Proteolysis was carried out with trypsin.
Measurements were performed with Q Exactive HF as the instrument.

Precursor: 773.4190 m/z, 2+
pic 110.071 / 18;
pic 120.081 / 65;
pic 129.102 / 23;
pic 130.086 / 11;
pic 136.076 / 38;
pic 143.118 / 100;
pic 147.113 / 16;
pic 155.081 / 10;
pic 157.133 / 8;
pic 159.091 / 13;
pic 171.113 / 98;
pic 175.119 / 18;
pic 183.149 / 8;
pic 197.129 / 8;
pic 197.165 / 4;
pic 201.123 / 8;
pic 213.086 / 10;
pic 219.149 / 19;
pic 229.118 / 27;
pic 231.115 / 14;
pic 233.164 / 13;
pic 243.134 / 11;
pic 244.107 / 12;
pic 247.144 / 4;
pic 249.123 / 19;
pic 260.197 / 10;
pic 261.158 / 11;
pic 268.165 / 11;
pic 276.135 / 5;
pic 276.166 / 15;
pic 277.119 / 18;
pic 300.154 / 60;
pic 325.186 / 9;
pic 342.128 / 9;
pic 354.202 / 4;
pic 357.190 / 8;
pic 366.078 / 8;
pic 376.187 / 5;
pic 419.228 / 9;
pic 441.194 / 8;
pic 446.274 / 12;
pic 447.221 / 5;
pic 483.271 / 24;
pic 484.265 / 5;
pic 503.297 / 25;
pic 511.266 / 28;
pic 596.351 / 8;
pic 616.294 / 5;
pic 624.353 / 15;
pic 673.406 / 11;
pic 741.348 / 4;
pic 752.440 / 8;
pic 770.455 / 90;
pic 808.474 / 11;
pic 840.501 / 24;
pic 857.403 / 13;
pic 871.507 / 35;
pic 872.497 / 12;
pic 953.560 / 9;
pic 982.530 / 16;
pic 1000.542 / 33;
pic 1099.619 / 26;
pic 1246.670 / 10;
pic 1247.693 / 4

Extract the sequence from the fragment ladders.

Precursor (2+) at m/z 773.4190: neutral mass 1544.823 Da.

Starting from water plus a proton (19.018), the y series reads from the C-terminus:
y1 147.113: +128.095 = K
y2 260.197: +113.084 = L/I
y3 446.274: +186.077 = W
y4 503.297: +57.023 = G
y6 673.406: +170.109 = a gap that could be A + V, or G + L/I
y7 770.455: +97.049 = P
y8 871.507: +101.052 = T
y9 1000.542: +129.035 = E
y10 1099.619: +99.077 = V
y11 1246.670: +147.051 = F
Intact peptide (MH+) less the final y ion: 299.16 = a gap that could be L/I + W

b ions: N-terminus first, starting mass one proton (1.007):
b2 171.113: +170.106 = a gap that could be A + V, or G + L/I
b3 300.154: +129.041 = E
b4 447.221: +147.067 = F

Partial sequence: [170.106]EFVETP[170.109]GWLK. Read L as L or I.

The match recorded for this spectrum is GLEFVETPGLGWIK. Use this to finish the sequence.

- GL: calculated 170.106, observed 170.106
- GL: calculated 170.106, observed 170.109
The whole peptide comes to 1544.824 Da, against 1544.823 measured.

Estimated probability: 99%
Labelled peaks:
| m/z | ion |
|---|---|
| 120.081 | F immonium |
| 129.102 | y1-H2O |
| 130.086 | y1-NH3 |
| 143.118 | a2 |
| 147.113 | y1 |
| 155.081 | int PG |
| 159.091 | W immonium |
| 171.113 | b2 |
| 201.123 | int VE-CO |
| 219.149 | int FV-CO |
| 229.118 | int VE |
| 243.134 | int LE |
| 244.107 | int GW |
| 247.144 | int FV |
| 249.123 | int EF-CO |
| 260.197 | y2 |
| 268.165 | int PGL |
| 277.119 | int EF |
| 300.154 | b3 |
| 325.186 | int PGLG |
| 357.190 | int LGW |
| 376.187 | int EFV |
| 419.228 | a4 |
| 446.274 | y3 |
| 447.221 | b4 |
| 503.297 | y4 |
| 511.266 | int PGLGW |
| 624.353 | int PGLGWI |
| 673.406 | y6 |
| 770.455 | y7 |
| 871.507 | y8 |
| 982.530 | y9-H2O |
| 1000.542 | y9 |
| 1099.619 | y10 |
| 1246.670 | y11 |